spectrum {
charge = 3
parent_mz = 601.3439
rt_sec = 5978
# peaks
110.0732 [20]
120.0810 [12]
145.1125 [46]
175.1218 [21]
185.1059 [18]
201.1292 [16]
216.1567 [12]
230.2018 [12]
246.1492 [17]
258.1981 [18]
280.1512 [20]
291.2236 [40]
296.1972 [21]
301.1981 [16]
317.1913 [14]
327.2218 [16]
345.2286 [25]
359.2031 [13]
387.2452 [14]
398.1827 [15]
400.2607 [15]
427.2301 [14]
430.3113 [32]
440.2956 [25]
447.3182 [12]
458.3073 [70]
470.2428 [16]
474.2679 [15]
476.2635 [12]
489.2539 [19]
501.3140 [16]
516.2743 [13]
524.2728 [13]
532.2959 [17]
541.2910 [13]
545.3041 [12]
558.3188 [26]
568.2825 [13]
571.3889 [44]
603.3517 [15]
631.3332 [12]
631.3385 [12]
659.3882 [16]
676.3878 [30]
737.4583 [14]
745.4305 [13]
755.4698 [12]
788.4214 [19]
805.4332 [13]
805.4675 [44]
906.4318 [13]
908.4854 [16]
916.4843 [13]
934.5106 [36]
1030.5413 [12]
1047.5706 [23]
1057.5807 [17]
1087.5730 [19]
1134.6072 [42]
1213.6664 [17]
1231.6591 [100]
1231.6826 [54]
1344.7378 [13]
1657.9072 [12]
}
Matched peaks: 175.12 [y1] | 447.32 [y2] | 805.47 [y5] | 934.51 [y6] | 1047.57 [y7] | 1134.61 [y8] | 1231.68 [y9] | 1344.74 [y10] | 258.20 [b1] | 345.23 [b2] | 458.31 [b3] | 571.39 [b4] | 755.47 [b6] | 659.39 [y4-NH3] | 916.48 [y6-H2O] | 1213.67 [y9-H2O] | 440.30 [b3-H2O] | 737.46 [b6-H2O] | 230.20 [a1] | 430.31 [a3]
Candidate peptides:
- [+144.1021]-LSLLPSLEETQK[+144.1021]R	0.90
Calculated monoisotopic mass: 1801.0553 Da; Matched intensity: 40%; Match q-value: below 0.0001; Stretches of unproven order: E9-Q11

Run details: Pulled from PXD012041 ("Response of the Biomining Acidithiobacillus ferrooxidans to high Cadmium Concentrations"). The sample material stems from Acidithiobacillus ferrooxidans ATCC 53993. Digestion: trypsin. Spectra from TripleTOF 5600.